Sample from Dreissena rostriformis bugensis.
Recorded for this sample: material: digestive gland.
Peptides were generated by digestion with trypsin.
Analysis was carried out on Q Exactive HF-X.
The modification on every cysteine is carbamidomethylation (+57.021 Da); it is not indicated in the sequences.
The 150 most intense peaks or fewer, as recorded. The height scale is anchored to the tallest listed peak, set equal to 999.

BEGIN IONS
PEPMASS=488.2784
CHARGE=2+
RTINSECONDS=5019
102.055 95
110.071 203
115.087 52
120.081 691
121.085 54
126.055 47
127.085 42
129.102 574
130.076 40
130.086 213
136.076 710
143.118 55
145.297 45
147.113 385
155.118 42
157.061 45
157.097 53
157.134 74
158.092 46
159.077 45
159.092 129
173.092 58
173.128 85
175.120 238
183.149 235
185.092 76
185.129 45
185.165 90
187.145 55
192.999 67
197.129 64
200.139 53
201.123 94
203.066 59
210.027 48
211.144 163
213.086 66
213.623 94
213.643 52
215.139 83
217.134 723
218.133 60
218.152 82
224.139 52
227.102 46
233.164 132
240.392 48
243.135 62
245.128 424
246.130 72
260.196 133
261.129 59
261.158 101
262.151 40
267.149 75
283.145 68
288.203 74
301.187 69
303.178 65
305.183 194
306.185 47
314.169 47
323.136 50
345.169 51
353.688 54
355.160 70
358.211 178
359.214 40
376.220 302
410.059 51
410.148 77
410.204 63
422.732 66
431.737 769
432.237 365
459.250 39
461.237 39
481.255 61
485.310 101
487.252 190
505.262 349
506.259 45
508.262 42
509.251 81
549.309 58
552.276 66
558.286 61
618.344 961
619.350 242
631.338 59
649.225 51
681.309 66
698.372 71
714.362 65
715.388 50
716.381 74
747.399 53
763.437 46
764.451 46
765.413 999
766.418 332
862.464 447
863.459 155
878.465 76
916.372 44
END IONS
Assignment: IPFLEASAK, almost certain
PTMs: none
Calculated monoisotopic mass: 974.5437 Da
Mass error: -1.5 ppm
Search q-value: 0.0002
Protein match: Rheb (DPMN_076090, A0A9D3YJG5)
Location: 143-151
Stretches of unproven order: none
Fragment ions:
m/z 147.113: y1
m/z 218.152: y2
m/z 305.183: y3
m/z 376.220: y4
m/z 505.262: y5
m/z 618.344: y6
m/z 765.413: y7
m/z 862.464: y8
m/z 431.737: y8 2+
m/z 211.144: b2
m/z 358.211: b3
m/z 129.102: y1-H2O
m/z 130.086: y1-NH3
m/z 200.139: y2-H2O
m/z 201.123: y2-NH3
m/z 747.399: y7-H2O
m/z 422.732: y8-H2O 2+
m/z 183.149: a2
m/z 159.077: int. AS
m/z 215.139: int. LE-CO
m/z 217.134: int. PF-CO
m/z 233.164: int. FL-CO
m/z 243.135: int. LE
m/z 245.128: int. PF
m/z 261.158: int. FL
m/z 314.169: int. LEA
m/z 461.237: int. FLEA
m/z 487.252: int. PFLE
m/z 102.055: E immonium
m/z 120.081: F immonium
m/z 121.085: F immonium 13C
m/z 246.130: int. PF 13C
m/z 306.185: y3 13C
m/z 359.214: b3 13C
m/z 432.237: y8 2+ 13C
m/z 619.350: y6 13C
m/z 766.418: y7 13C